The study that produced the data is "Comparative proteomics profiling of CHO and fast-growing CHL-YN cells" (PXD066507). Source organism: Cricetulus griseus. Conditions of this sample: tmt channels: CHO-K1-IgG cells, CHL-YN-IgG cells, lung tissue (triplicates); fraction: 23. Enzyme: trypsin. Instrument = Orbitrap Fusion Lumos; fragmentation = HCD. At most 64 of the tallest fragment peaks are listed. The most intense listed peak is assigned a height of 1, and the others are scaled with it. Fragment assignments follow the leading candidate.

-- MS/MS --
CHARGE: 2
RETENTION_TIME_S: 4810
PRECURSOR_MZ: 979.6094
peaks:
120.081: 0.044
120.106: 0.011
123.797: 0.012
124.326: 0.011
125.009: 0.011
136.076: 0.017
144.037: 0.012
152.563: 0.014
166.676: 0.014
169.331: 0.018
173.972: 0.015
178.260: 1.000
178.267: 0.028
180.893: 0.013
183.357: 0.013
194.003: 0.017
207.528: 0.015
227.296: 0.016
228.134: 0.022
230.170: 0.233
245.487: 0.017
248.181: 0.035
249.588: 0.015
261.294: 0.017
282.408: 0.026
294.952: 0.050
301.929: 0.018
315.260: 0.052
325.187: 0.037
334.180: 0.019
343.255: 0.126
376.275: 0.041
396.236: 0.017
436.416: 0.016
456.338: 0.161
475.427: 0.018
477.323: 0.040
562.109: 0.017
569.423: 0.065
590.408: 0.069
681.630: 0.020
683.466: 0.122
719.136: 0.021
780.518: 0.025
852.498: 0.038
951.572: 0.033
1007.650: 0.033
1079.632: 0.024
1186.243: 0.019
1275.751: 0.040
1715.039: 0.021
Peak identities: [(376.275, "y1"), (477.323, "y2"), (590.408, "y3"), (852.498, "y5"), (951.572, "y6"), (1079.632, "y7"), (1275.751, "y9"), (343.255, "b1"), (456.338, "b2"), (569.423, "b3"), (683.466, "b4"), (780.518, "b5"), (1007.650, "b7"), (315.260, "a1"), (325.187, "int. LNP"), (120.081, "Imm-F"), (230.170, "cleaved tag")]
Interpretation: (tmt)-ILLNPVQVFDITK(tmt) [almost certain]
Modified residues: a TMT 6/10/11-plex tag on the N-terminus and a TMT 6/10/11-plex tag on K13
Elemental formula: C87[13C]8H158N18[15N]2O23
Intensity explained: 42%
Backbone bonds with an ion: 11 of 12
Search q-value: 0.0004
Precursor neutral mass: 1957.204 Da
Stretches of unproven order: F9-D10